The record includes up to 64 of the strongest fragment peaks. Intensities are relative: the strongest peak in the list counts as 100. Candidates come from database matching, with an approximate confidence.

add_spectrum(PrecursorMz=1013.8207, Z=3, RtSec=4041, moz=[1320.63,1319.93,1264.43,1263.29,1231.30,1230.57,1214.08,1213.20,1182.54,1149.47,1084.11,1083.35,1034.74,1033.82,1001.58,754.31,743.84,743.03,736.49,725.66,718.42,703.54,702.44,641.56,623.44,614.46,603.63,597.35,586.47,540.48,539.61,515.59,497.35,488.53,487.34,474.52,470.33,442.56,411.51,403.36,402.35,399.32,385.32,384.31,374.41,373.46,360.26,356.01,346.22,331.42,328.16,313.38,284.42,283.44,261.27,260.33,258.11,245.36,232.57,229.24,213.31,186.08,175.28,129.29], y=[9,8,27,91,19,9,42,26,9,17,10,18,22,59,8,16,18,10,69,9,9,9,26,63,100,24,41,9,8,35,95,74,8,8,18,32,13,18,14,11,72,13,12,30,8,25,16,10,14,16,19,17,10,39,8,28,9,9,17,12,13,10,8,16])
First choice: SGDAAIVEMVPGKPM[+15.9949]C[+57.0215]VESFSQYPPLGR at M+1
Certainty: moderate, 65%
Lower-ranked matches: SGDAAIVEMVPGKPM[+15.9949]C[+57.0215]VESFSQ[+0.9840]YPPLGR - very low, 20%; another sequence or form - very low, 15%
The 1 Da shift has two readings: isotope or deamidation.
From protein: Elongation factor 1-alpha 2 (Eef1a2, P62631) | Position in protein: 396-423 | Precursor neutral mass: 3038.440 Da (M+1 peak)
Explained peaks, taking the likeliest candidate:
m/z 175.28: y1
m/z 232.57: y2
m/z 260.33: b3
m/z 313.38: b4-18
m/z 331.42: b4
m/z 384.31: b5-18
m/z 402.35: b5
m/z 403.36: b5 isotope
m/z 442.56: y4
m/z 515.59: b6
m/z 539.61: y5
m/z 540.48: y5 isotope
m/z 614.46: b7
m/z 702.44: y6
m/z 703.54: y6 isotope
m/z 725.66: b8-18
m/z 1033.82: y18^2+
m/z 1083.35: y19^2+
m/z 1213.20: y21^2+

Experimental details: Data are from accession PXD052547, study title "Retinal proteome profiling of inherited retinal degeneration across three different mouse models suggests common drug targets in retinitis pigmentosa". Species: Mus musculus. The enzyme used for digestion was trypsin. Acquisition: HCD on Orbitrap Fusion Lumos. Fragments were measured at unit resolution, so match them within 0.5 m/z.